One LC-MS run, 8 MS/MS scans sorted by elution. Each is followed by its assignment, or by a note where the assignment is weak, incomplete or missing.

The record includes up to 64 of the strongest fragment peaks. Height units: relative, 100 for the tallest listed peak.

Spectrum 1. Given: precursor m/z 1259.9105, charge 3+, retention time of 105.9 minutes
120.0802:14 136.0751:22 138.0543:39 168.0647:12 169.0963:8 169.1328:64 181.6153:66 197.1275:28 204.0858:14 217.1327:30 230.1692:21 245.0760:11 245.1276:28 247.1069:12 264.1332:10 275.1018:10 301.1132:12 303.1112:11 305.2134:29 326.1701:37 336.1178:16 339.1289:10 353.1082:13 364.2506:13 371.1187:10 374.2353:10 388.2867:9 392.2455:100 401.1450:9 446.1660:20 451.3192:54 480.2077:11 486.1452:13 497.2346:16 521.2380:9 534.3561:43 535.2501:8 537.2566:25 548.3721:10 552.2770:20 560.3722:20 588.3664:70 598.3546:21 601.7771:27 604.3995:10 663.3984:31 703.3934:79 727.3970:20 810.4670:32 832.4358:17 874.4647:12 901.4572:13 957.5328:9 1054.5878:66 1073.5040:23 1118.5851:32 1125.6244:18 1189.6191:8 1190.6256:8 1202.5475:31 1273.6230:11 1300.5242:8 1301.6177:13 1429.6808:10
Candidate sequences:
1) [+304.2071]-SPVDES[+79.9663]GDEVQYGDVPVENGMAPFFEM[+15.9949]K[+304.2071] (confidence 0.99)
Ion assignments:
120.0802 14 immonium F
136.0751 22 immonium Y
138.0543 39 ?
168.0647 12 ?
169.0963 8 ?
169.1328 64 ?
181.6153 66 ?
197.1275 28 ?
204.0858 14 ?
217.1327 30 ?
230.1692 21 ?
245.0760 11 ?
245.1276 28 ?
247.1069 12 ?
264.1332 10 ?
275.1018 10 ?
301.1132 12 int. ENG
303.1112 11 int. NGM
305.2134 29 intact tag
326.1701 37 int. PVE
336.1178 16 int. YGD
339.1289 10 ?
353.1082 13 ?
364.2506 13 a1
371.1187 10 ?
374.2353 10 ?
388.2867 9 ?
392.2455 100 b1
401.1450 9 ?
446.1660 20 ?
451.3192 54 y1
480.2077 11 ?
486.1452 13 ?
497.2346 16 int. PVENG
521.2380 9 int. PFFE
534.3561 43 y2-CH4SO
535.2501 8 ?
537.2566 25 ?
548.3721 10 ?
552.2770 20 ?
560.3722 20 a3
588.3664 70 b3
598.3546 21 y2
601.7771 27 ?
604.3995 10 ?
663.3984 31 y3-CH4SO
703.3934 79 b4
727.3970 20 y3
810.4670 32 y4-CH4SO
832.4358 17 b5
874.4647 12 y4
901.4572 13 b6-H3PO4
957.5328 9 y5-CH4SO
1054.5878 66 y6-CH4SO
1073.5040 23 b8-H3PO4
1118.5851 32 y6
1125.6244 18 y7-CH4SO
1189.6191 8 y7
1190.6256 8 y7 13C
1202.5475 31 b9-H3PO4
1273.6230 11 ?
1300.5242 8 b9
1301.6177 13 b10-H3PO4
1429.6808 10 b11-H3PO4

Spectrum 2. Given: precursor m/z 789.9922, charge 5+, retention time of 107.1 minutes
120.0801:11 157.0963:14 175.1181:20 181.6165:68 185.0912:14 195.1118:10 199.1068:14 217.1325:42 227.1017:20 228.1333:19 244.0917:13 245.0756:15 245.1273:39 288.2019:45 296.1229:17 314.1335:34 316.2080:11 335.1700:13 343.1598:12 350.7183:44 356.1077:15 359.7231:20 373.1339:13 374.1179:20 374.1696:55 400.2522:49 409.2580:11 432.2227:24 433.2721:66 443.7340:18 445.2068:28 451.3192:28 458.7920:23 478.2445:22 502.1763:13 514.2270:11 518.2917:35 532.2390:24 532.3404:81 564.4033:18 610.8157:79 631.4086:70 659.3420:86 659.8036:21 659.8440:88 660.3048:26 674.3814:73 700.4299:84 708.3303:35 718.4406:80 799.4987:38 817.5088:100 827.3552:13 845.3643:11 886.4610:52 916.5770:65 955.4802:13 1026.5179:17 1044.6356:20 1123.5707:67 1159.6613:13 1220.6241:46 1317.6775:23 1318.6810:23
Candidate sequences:
1) [+304.2071]-QVVSVVQDEEVGLPFEASPESPPPAS[+79.9663]PDGVTEIR (confidence 0.99)
Ion assignments:
120.0801 11 immonium F
157.0963 14 int. VG
175.1181 20 y1
181.6165 68 ?
185.0912 14 int. SP
195.1118 10 int. PP
199.1068 14 int. PE-CO
217.1325 42 int. PF-CO
227.1017 20 int. PE
228.1333 19 int. VQ
244.0917 13 int. QD
245.0756 15 int. DE
245.1273 39 int. PF
288.2019 45 y2
296.1229 17 int. SPE-H2O
314.1335 34 int. SPE
316.2080 11 ?
335.1700 13 ?
343.1598 12 int. VQD
350.7183 44 ?
356.1077 15 int. DEE-H2O
359.7231 20 ?
373.1339 13 int. QDE
374.1179 20 int. DEE
374.1696 55 int. PFE
400.2522 49 ?
409.2580 11 ?
432.2227 24 ?
433.2721 66 b1
443.7340 18 y8++
445.2068 28 int. PFEA
451.3192 28 ?
458.7920 23 ?
478.2445 22 y9-H3PO4++
502.1763 13 int. QDEE
514.2270 11 ?
518.2917 35 y4
532.2390 24 int. PFEAS
532.3404 81 b2
564.4033 18 ?
610.8157 79 y12-H3PO4++
631.4086 70 b3
659.3420 86 y13-H3PO4++
659.8036 21 y12++
659.8440 88 y13-H3PO4++ 13C
660.3048 26 y12++ 13C
674.3814 73 y6
700.4299 84 b4-H2O
708.3303 35 y13++
718.4406 80 b4
799.4987 38 b5-H2O
817.5088 100 b5
827.3552 13 ?
845.3643 11 ?
886.4610 52 y8
916.5770 65 b6
955.4802 13 y9-H3PO4
1026.5179 17 y10-H3PO4
1044.6356 20 b7
1123.5707 67 y11-H3PO4
1159.6613 13 b8
1220.6241 46 y12-H3PO4
1317.6775 23 y13-H3PO4
1318.6810 23 y13-H3PO4 13C

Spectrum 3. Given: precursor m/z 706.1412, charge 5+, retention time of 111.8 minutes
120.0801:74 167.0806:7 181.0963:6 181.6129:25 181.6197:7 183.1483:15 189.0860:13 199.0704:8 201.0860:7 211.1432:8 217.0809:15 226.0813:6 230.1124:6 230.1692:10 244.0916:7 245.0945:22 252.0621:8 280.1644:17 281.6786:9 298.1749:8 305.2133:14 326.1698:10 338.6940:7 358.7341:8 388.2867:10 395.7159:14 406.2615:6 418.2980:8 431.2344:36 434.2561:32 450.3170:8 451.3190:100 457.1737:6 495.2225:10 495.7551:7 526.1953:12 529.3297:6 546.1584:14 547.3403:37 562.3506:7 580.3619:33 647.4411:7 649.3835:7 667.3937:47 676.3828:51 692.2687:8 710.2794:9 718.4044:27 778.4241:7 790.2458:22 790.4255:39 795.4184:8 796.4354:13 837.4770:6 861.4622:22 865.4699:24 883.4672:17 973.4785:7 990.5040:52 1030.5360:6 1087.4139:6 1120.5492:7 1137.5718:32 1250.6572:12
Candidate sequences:
1) [+304.2071]-ELENAEFIPM[+15.9949]PDS[+79.9663]PSPLSAAFSESEK[+304.2071] (confidence 0.45)
2) [+304.2071]-ELENAEFIPM[+15.9949]PDSPS[+79.9663]PLSAAFSESEK[+304.2071] (confidence 0.40)
3) [+304.2071]-ELENAEFIPM[+15.9949]PDSPSPLS[+79.9663]AAFSESEK[+304.2071] (confidence 0.10)
These differ only in where the modification sits.
Ion assignments, assuming the first:
120.0801 74 immonium F
167.0806 7 ?
181.0963 6 ?
181.6129 25 ?
181.6197 7 ?
183.1483 15 int. IP-CO
189.0860 13 int. SE-CO
199.0704 8 int. SE-H2O
201.0860 7 int. AE
211.1432 8 int. IP
217.0809 15 int. SE
226.0813 6 int. EN-H2O
230.1124 6 int. SAA
230.1692 10 ?
244.0916 7 int. EN
245.0945 22 int. PM[+15.9949]
252.0621 8 ?
280.1644 17 int. SPL-H2O
281.6786 9 y2-H2O++
298.1749 8 int. SPL
305.2133 14 intact tag
326.1698 10 ?
338.6940 7 ?
358.7341 8 ?
388.2867 10 ?
395.7159 14 ?
406.2615 6 a1
418.2980 8 ?
431.2344 36 ?
434.2561 32 b1
450.3170 8 ?
451.3190 100 y1
457.1737 6 int. PM[+15.9949]PD
495.2225 10 ?
495.7551 7 ?
526.1953 12 ?
529.3297 6 b2-H2O
546.1584 14 ?
547.3403 37 b2
562.3506 7 y2-H2O
580.3619 33 y2
647.4411 7 ?
649.3835 7 y3-H2O
667.3937 47 y3
676.3828 51 b3
692.2687 8 ?
710.2794 9 ?
718.4044 27 ?
778.4241 7 y4-H2O
790.2458 22 ?
790.4255 39 b4
795.4184 8 ?
796.4354 13 y4
837.4770 6 ?
861.4622 22 b5
865.4699 24 ?
883.4672 17 y5
973.4785 7 b6-NH3
990.5040 52 b6
1030.5360 6 y6
1087.4139 6 ?
1120.5492 7 b7-NH3
1137.5718 32 b7
1250.6572 12 b8

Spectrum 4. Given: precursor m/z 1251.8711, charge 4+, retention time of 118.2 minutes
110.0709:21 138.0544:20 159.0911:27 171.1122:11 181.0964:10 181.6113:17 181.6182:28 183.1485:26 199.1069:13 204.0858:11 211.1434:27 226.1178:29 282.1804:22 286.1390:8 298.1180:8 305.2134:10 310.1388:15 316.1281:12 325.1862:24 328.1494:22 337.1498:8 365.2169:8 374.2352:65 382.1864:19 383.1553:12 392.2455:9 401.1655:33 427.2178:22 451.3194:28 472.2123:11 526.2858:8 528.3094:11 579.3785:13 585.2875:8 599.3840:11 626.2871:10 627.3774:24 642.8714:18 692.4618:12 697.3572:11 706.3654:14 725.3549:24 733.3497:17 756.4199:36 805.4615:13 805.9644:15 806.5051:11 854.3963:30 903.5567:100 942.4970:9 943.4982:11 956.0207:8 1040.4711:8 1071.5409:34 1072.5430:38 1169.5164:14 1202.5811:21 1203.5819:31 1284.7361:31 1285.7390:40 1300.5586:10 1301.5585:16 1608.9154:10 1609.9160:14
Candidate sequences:
1) [+304.2071]-S[+79.9663]PGVEWEMPLATDSPTSDPTEVVNGISSQPQVPFHPNLQK[+304.2071] (confidence 0.90)
Ion assignments:
110.0709 21 immonium H
138.0544 20 ?
159.0911 27 immonium W
171.1122 11 int. GI
181.0964 10 int. PT-H2O
181.6113 17 ?
181.6182 28 ?
183.1485 26 int. PL-CO
199.1069 13 int. PT
204.0858 11 ?
211.1434 27 int. PL
226.1178 29 int. QP
282.1804 22 int. PLA
286.1390 8 int. GVE
298.1180 8 int. EW-H2O
305.2134 10 intact tag
310.1388 15 int. PTE-H2O
316.1281 12 int. EW
325.1862 24 int. PQV
328.1494 22 int. PTE
337.1498 8 ?
365.2169 8 ?
374.2352 65 ?
382.1864 19 int. PFH
383.1553 12 ?
392.2455 9 ?
401.1655 33 int. TDSP
427.2178 22 int. PTEV
451.3194 28 y1
472.2123 11 b1
526.2858 8 int. PTEVV
528.3094 11 b3-H3PO4
579.3785 13 y2
585.2875 8 int. PLATDS
599.3840 11 ?
626.2871 10 b3
627.3774 24 b4-H3PO4
642.8714 18 y8++
692.4618 12 y3
697.3572 11 a4
706.3654 14 int. PQVPFH
725.3549 24 b4
733.3497 17 ?
756.4199 36 b5-H3PO4
805.4615 13 ?
805.9644 15 ?
806.5051 11 y4
854.3963 30 b5
903.5567 100 y5
942.4970 9 b6-H3PO4
943.4982 11 ?
956.0207 8 y14++
1040.4711 8 b6
1071.5409 34 b7-H3PO4
1072.5430 38 b7-H3PO4 13C
1169.5164 14 b7
1202.5811 21 b8-H3PO4
1203.5819 31 b8-H3PO4 13C
1284.7361 31 y8
1285.7390 40 y8 13C
1300.5586 10 b8
1301.5585 16 b8 13C
1608.9154 10 y11
1609.9160 14 y11 13C

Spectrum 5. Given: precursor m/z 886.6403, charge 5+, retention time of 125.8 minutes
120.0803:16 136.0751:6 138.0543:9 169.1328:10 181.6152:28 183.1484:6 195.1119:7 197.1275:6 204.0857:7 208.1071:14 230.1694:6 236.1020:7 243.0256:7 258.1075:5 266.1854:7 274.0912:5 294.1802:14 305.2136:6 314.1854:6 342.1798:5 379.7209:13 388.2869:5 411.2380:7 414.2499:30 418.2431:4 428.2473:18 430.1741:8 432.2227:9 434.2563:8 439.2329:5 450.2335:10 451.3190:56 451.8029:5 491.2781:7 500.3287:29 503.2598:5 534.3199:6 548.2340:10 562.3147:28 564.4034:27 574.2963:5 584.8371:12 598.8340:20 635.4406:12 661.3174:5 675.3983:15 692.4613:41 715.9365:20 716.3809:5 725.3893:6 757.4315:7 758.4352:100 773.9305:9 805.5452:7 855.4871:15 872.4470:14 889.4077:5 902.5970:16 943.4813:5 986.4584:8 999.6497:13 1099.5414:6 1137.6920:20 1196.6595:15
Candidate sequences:
1) [+304.2071]-EGALT[+79.9663]PPPFPSSFELAQENGPGM[+15.9949]QPPVSS[+79.9663]PPLGALK[+304.2071] (confidence 0.65)
2) [+304.2071]-EGALT[+79.9663]PPPFPSSFELAQENGPGM[+15.9949]QPPVS[+79.9663]SPPLGALK[+304.2071] (confidence 0.20)
These differ only in where the modification sits.
Ion assignments, assuming the first:
120.0803 16 immonium F
136.0751 6 ?
138.0543 9 ?
169.1328 10 int. PV-CO
181.6152 28 ?
183.1484 6 ?
195.1119 7 int. PP
197.1275 6 int. PV
204.0857 7 ?
208.1071 14 ?
230.1694 6 ?
236.1020 7 ?
243.0256 7 ?
258.1075 5 int. QE
266.1854 7 ?
274.0912 5 ?
294.1802 14 int. PPV
305.2136 6 intact tag
314.1854 6 ?
342.1798 5 int. PPF
379.7209 13 ?
388.2869 5 ?
411.2380 7 ?
414.2499 30 ?
418.2431 4 ?
428.2473 18 ?
430.1741 8 int. PGM[+15.9949]Q
432.2227 9 ?
434.2563 8 b1
439.2329 5 int. PPPF
450.2335 10 ?
451.3190 56 y1
451.8029 5 y6++
491.2781 7 b2
500.3287 29 y7++
503.2598 5 ?
534.3199 6 a3
548.2340 10 int. PSSFE
562.3147 28 b3
564.4034 27 y2
574.2963 5 ?
584.8371 12 ?
598.8340 20 ?
635.4406 12 y3
661.3174 5 int. PSSFEL
675.3983 15 b4
692.4613 41 y4
715.9365 20 ?
716.3809 5 ?
725.3893 6 ?
757.4315 7 ?
758.4352 100 b5-H3PO4
773.9305 9 y12++
805.5452 7 y5
855.4871 15 b6-H3PO4
872.4470 14 ?
889.4077 5 ?
902.5970 16 y6
943.4813 5 ?
986.4584 8 ?
999.6497 13 y7
1099.5414 6 ?
1137.6920 20 ?
1196.6595 15 b9-H3PO4

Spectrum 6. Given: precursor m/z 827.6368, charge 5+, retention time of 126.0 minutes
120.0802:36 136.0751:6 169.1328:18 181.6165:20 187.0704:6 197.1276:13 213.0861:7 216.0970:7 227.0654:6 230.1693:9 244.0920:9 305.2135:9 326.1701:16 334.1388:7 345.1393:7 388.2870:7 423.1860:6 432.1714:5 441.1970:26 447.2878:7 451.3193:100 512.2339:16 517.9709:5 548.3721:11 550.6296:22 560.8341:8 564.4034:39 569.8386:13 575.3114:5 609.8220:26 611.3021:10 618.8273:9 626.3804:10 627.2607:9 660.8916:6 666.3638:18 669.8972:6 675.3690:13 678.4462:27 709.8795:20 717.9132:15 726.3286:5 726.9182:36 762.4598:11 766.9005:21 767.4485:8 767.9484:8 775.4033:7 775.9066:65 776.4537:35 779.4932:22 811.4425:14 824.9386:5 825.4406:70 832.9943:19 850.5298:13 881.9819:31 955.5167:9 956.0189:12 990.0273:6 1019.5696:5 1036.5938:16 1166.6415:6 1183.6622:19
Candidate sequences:
1) [+304.2071]-K[+304.2071]SS[+79.9663]TGSISNVLFSTQDPVEDAVFGEATNLK[+304.2071] (confidence 0.55)
2) [+304.2071]-K[+304.2071]S[+79.9663]STGSISNVLFSTQDPVEDAVFGEATNLK[+304.2071] (confidence 0.40)
These differ only in where the modification sits.
Ion assignments, assuming the first:
120.0802 36 immonium F
136.0751 6 ?
169.1328 18 int. PV-CO
181.6165 20 ?
187.0704 6 int. DA
197.1276 13 int. PV
213.0861 7 int. DP
216.0970 7 int. TN
227.0654 6 ?
230.1693 9 ?
244.0920 9 int. QD
305.2135 9 intact tag
326.1701 16 int. PVE
334.1388 7 int. FGE
345.1393 7 int. TQD
388.2870 7 ?
423.1860 6 ?
432.1714 5 int. STQD
441.1970 26 int. DPVE
447.2878 7 b3-H3PO4++
451.3193 100 y1
512.2339 16 int. PVEDA
517.9709 5 ?
548.3721 11 ?
550.6296 22 ?
560.8341 8 ?
564.4034 39 y2
569.8386 13 b6-H3PO4++
575.3114 5 b5++
609.8220 26 b6-H2O++
611.3021 10 int. PVEDAV
618.8273 9 b6++
626.3804 10 b7-H3PO4++
627.2607 9 ?
660.8916 6 ?
666.3638 18 b7-H2O++
669.8972 6 b8-H3PO4++
675.3690 13 b7++
678.4462 27 y3
709.8795 20 b8-H2O++
717.9132 15 ?
726.3286 5 ?
726.9182 36 b9-H3PO4++
762.4598 11 y4-NH3
766.9005 21 b9-H2O++
767.4485 8 ?
767.9484 8 ?
775.4033 7 ?
775.9066 65 b9++
776.4537 35 b10-H3PO4++
779.4932 22 y4
811.4425 14 ?
824.9386 5 ?
825.4406 70 b10++
832.9943 19 b11-H3PO4++
850.5298 13 y5
881.9819 31 b11++
955.5167 9 b12++
956.0189 12 b12++ 13C
990.0273 6 b13-H2O++
1019.5696 5 y7-NH3
1036.5938 16 y7
1166.6415 6 y8-NH3
1183.6622 19 y8

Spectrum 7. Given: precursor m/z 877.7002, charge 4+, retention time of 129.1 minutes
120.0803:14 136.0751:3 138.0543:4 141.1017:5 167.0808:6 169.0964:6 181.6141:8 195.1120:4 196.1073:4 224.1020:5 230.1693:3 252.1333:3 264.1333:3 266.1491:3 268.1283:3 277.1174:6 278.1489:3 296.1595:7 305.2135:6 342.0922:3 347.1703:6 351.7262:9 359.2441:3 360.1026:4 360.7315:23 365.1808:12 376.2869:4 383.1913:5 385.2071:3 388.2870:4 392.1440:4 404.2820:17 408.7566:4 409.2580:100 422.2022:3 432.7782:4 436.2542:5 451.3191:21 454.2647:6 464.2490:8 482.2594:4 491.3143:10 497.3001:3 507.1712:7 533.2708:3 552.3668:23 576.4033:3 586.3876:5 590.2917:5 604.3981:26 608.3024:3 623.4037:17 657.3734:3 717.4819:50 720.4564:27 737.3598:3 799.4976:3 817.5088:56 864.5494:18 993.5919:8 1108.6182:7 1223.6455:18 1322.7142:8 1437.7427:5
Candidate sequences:
1) [+304.2071]-VSLLFEDDVDSGGSLFGS[+79.9663]PPTSVPPATK[+304.2071] (confidence 0.55)
2) [+304.2071]-VSLLFEDDVDSGGSLFGSPPTS[+79.9663]VPPATK[+304.2071] (confidence 0.15)
3) [+304.2071]-VSLLFEDDVDSGGS[+79.9663]LFGSPPTSVPPATK[+304.2071] (confidence 0.10)
4) [+304.2071]-VSLLFEDDVDS[+79.9663]GGSLFGSPPTSVPPATK[+304.2071] (confidence 0.10)
These differ only in where the modification sits.
Ion assignments, assuming the first:
120.0803 14 immonium F
136.0751 3 ?
138.0543 4 ?
141.1017 5 int. PA-CO
167.0808 6 ?
169.0964 6 int. PA
181.6141 8 ?
195.1120 4 int. PP
196.1073 4 ?
224.1020 5 ?
230.1693 3 ?
252.1333 3 ?
264.1333 3 ?
266.1491 3 int. PPA
268.1283 3 ?
277.1174 6 int. FE
278.1489 3 int. PPT-H2O
296.1595 7 int. PPT
305.2135 6 intact tag
342.0922 3 int. EDD-H2O
347.1703 6 ?
351.7262 9 y4-H2O++
359.2441 3 ?
360.1026 4 int. EDD
360.7315 23 y4++
365.1808 12 ?
376.2869 4 a1
383.1913 5 int. PPTS
385.2071 3 int. PTSV
388.2870 4 ?
392.1440 4 int. FED
404.2820 17 b1
408.7566 4 ?
409.2580 100 y5++
422.2022 3 ?
432.7782 4 ?
436.2542 5 ?
451.3191 21 y1
454.2647 6 ?
464.2490 8 ?
482.2594 4 int. PPTSV
491.3143 10 b2
497.3001 3 ?
507.1712 7 int. FEDD
533.2708 3 ?
552.3668 23 y2
576.4033 3 a3
586.3876 5 b3-H2O
590.2917 5 ?
604.3981 26 b3
608.3024 3 ?
623.4037 17 y3
657.3734 3 ?
717.4819 50 b4
720.4564 27 y4
737.3598 3 ?
799.4976 3 y5-H2O
817.5088 56 y5
864.5494 18 b5
993.5919 8 b6
1108.6182 7 b7
1223.6455 18 b8
1322.7142 8 b9
1437.7427 5 b10

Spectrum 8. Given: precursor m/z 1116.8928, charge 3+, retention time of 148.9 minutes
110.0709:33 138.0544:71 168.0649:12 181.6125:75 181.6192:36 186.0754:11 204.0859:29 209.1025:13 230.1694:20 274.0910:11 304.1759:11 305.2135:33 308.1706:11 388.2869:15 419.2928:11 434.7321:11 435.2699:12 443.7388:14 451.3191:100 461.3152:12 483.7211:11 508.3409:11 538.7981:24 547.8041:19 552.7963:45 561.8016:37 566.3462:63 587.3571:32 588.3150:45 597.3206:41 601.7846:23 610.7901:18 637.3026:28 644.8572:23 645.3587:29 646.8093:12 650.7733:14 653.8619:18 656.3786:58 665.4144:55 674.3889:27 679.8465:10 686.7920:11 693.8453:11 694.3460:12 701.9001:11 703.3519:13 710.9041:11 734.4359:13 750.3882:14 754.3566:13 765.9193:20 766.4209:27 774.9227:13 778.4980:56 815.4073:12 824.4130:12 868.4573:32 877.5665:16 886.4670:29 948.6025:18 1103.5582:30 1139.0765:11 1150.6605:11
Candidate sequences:
1) [+304.2071]-RGSS[+79.9663]PDVHALLEIT[+79.9663]EESDAVLVDK[+304.2071] (confidence 0.60)
2) [+304.2071]-RGS[+79.9663]SPDVHALLEIT[+79.9663]EESDAVLVDK[+304.2071] (confidence 0.25)
3) [+304.2071]-RGSS[+79.9663]PDVHALLEITEES[+79.9663]DAVLVDK[+304.2071] (confidence 0.10)
These differ only in where the modification sits.
Ion assignments, assuming the first:
110.0709 33 immonium H
138.0544 71 ?
168.0649 12 ?
181.6125 75 ?
181.6192 36 ?
186.0754 11 ?
204.0859 29 ?
209.1025 13 int. HA
230.1694 20 ?
274.0910 11 ?
304.1759 11 ?
305.2135 33 intact tag
308.1706 11 int. VHA
388.2869 15 ?
419.2928 11 ?
434.7321 11 ?
435.2699 12 int. HALL
443.7388 14 b6-H3PO4++
451.3191 100 y1
461.3152 12 b1
483.7211 11 b6-H2O++
508.3409 11 ?
538.7981 24 ?
547.8041 19 ?
552.7963 45 ?
561.8016 37 b8-H3PO4++
566.3462 63 y2
587.3571 32 b3-H2O
588.3150 45 ?
597.3206 41 b9-H3PO4++
601.7846 23 b8-H2O++
610.7901 18 b8++
637.3026 28 b9-H2O++
644.8572 23 ?
645.3587 29 ?
646.8093 12 ?
650.7733 14 ?
653.8619 18 b10-H3PO4++
656.3786 58 ?
665.4144 55 y3
674.3889 27 b4-H3PO4
679.8465 10 ?
686.7920 11 ?
693.8453 11 b10-H2O++
694.3460 12 b10-H2O++ 13C
701.9001 11 ?
703.3519 13 ?
710.9041 11 ?
734.4359 13 ?
750.3882 14 b11-H2O++
754.3566 13 b4-H2O
765.9193 20 ?
766.4209 27 ?
774.9227 13 b12-H3PO4++
778.4980 56 y4
815.4073 12 b12-NH3++
824.4130 12 ?
868.4573 32 ?
877.5665 16 y5
886.4670 29 b6-H3PO4
948.6025 18 y6
1103.5582 30 ?
1139.0765 11 ?
1150.6605 11 y8

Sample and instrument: The sample originates from Homo sapiens. Urea lysis, reduction/alkylation, LysC/trypsin digestion, TMT16 labelling, pooling, Fe-NTA phosphopeptide enrichment, StageTip desalting; hrMS2 on Orbitrap Eclipse (flow-through fractionated by basic reverse phase for RTS-SPS-MS3). Sample details: strain: RPE1; material: cells; tmt mix: wild type and Cdh1 mutant, barasertib and untreated. Digested with trypsin. MS/MS on Orbitrap Eclipse, fragmentation by HCD.